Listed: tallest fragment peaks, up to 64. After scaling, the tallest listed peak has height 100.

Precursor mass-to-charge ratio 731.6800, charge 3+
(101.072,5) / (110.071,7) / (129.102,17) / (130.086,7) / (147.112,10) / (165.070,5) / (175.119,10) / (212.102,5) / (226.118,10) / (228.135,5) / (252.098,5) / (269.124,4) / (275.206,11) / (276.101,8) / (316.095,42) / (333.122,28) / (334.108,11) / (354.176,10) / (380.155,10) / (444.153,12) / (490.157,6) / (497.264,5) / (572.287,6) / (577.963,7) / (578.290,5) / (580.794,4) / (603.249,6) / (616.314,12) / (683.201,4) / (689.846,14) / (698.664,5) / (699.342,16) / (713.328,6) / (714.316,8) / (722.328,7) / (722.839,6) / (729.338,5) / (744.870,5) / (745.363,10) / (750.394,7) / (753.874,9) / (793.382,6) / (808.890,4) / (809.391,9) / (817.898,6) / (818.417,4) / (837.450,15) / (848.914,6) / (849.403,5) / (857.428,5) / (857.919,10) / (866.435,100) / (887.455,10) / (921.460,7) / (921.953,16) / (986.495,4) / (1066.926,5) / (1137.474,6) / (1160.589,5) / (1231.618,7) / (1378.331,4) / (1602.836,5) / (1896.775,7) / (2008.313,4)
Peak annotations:
- immonium Q, 101.072
- immonium H, 110.071
- y1-H2O, 129.102
- y1-NH3, 130.086
- y1, 147.112
- int QP, 226.118
- y2, 275.206
- int M(ox)Q, 276.101
- b3-H2O, 316.095
- int GM(ox)Q, 333.122
- b3, 334.108
- int QPQ, 354.176
- b4-H2O, 444.153
- y11-NH3 2+, 572.287
- y11 2+, 580.794
- y12 2+, 616.314
- y13 2+, 689.846
- b13 2+, 722.328
- y14-H2O 2+, 744.870
- y14-NH3 2+, 745.363
- y7, 750.394
- y14 2+, 753.874
- y15-H2O 2+, 808.890
- y15-NH3 2+, 809.391
- y15 2+, 817.898
- y16-H2O 2+, 857.428
- y16-NH3 2+, 857.919
- y16 2+, 866.435
- y8, 887.455
- y17-H2O 2+, 921.460
- y17-NH3 2+, 921.953
- y11, 1160.589
- y12, 1231.618
Call: EGM(ox)QPQQFASSVHSSATEKK
Estimated probability: 99%
Molecular formula: C91H145N27O34S | Calculated mass: 2192.0168 Da | Precursor mass error: +0.6 ppm | Share of listed intensity explained: 69% | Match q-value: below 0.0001 | Source protein: Importin subunit alpha (AXG93_154s1720, A0A176VIB3) | Taxon: Marchantia polymorpha

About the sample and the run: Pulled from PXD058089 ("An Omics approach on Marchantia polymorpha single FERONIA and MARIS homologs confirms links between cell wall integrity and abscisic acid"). Sample species: Marchantia polymorpha. Sample conditions: run type: fraction series; material: thallus with rhizoids; pooled conditions: Tak-1, Tak-2, Mpfer-1, Mpmri-1; extract: strong cation exchange fractionation; fraction: SCX fraction 8. Peptides were produced with trypsin as the protease. Acquired on Q Exactive Plus with HCD.